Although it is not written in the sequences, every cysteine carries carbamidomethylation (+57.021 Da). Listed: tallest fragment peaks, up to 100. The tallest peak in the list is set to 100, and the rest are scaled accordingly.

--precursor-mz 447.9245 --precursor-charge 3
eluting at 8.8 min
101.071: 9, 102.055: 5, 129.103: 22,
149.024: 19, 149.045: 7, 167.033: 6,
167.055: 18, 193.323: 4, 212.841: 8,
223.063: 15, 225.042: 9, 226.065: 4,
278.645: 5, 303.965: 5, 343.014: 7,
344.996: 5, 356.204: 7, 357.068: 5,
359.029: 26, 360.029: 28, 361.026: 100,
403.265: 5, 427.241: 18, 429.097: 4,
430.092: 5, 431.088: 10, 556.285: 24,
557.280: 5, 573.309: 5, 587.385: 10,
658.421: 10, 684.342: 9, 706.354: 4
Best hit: RAQAEQAALKQK, probability 99%
Precursor mass error: -0.6 ppm | Share of listed intensity explained: 29% | Cleavages seen: 6 of 11 | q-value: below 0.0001 | Protein: Plectin (Plec, Q9QXS1) | Protein's organism: Mus musculus | Measured neutral mass: 1340.752 Da | Order not fixed by the main ion series: R1-Q3, A8-L9, K10-K12
Ions assigned: 101.071 immonium Q, 102.055 immonium E, 129.103 y1-H2O, 278.645 b5++, 356.204 b3, 403.265 y3, 427.241 b4, 556.285 b5, 587.385 y5, 658.421 y6, 684.342 b6

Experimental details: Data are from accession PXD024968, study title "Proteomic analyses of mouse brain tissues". organism=Mus musculus. Protein cleavage by trypsin. The spectra come from Q Exactive HF, and fragmentation was by HCD.